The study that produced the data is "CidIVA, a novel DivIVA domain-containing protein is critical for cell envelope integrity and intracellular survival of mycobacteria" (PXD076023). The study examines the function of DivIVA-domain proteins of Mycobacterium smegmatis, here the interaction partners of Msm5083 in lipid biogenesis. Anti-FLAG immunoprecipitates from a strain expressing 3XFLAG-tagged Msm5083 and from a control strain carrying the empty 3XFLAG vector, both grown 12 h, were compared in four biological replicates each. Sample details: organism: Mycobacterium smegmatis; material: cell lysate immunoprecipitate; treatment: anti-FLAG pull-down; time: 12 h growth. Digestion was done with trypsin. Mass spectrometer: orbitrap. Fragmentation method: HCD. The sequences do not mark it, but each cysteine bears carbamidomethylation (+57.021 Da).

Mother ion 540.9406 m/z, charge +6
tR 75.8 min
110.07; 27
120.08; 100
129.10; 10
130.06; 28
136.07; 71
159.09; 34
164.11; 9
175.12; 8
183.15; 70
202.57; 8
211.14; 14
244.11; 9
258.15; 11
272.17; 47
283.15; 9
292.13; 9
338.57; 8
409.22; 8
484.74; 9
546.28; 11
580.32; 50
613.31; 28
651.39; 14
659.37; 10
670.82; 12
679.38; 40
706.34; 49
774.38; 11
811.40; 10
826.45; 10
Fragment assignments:
175.12	y(1)
272.17	y(2)
409.22	y(3)
546.28	y(4)
659.37	y(5)
774.38	y(6)
484.74	y(8)²⁺
613.31	y(11)²⁺
670.82	y(12)²⁺
706.34	y(13)²⁺
811.40	y(15)²⁺
258.15	b(2)
580.32	b(6)
679.38	b(7)
826.45	b(8)
651.39	a(7)
183.15	internal-PI-CO
211.14	internal-PI
244.11	internal-GW
292.13	internal-YQ
110.07	Imm-H
120.08	Imm-F
136.07	Imm-Y
159.09	Imm-W
First choice: RTPPAGVFYQGWSATPIAN(deam)GSLGHDIHHPR (0.85); something unlisted (0.15)
Modified residues: deamidation on N19
Elemental formula: C146H214N44O41
Error: -0.4 ppm
Intensity explained: 90%
Bond coverage: 15 of 29
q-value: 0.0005
Neutral mass: 3239.600 Da
Order taken from the database: R1-T2, P3-G6, Y9-T15, P16-I17, G20-L22, G23-H24